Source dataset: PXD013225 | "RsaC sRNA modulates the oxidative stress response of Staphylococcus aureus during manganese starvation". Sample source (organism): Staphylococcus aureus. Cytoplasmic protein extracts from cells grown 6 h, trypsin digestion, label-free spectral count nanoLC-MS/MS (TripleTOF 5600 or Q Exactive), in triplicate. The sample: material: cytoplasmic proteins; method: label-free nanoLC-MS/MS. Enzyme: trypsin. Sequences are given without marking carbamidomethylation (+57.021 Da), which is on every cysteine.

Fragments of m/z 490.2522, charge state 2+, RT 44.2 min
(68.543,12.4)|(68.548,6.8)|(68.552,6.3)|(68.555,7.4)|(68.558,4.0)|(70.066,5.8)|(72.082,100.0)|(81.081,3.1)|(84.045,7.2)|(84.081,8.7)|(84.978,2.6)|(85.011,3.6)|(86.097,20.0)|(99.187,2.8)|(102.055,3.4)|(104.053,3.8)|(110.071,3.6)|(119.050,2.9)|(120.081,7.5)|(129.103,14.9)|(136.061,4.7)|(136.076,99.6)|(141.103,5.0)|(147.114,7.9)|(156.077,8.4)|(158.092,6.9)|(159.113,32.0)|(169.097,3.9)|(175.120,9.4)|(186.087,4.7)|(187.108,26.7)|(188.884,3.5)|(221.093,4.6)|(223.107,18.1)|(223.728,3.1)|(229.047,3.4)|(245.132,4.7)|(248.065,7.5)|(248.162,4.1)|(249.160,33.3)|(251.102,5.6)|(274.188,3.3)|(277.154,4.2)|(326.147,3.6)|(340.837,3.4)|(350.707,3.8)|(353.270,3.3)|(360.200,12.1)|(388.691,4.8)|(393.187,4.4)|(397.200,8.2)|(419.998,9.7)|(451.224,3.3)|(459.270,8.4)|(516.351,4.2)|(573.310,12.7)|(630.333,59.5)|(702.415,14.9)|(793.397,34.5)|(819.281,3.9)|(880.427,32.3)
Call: VSYGNVNAR
Match confidence: very strong, 99%
Lower-ranked matches: none close
Modifications: none
Calculated monoisotopic mass: 978.4883 Da
Explained intensity: 64%
Bonds covered: 7 of 8
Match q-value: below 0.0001
Order not fixed by the main ion series: N7-A8
Fragment matches: V immonium (72.082); Y immonium (136.076); y1-NH3+ (158.092); a2+ (159.113); b2-H2O+ (169.097); y1+ (175.120); internal NA (186.087); b2+ (187.108); internal YG (221.093); internal SY-CO (223.107); internal SY (251.102); y3+ (360.200); y7-NH3++ (388.691); y7++ (397.200); y4+ (459.270); y5+ (573.310); y6+ (630.333); y7+ (793.397); y8+ (880.427)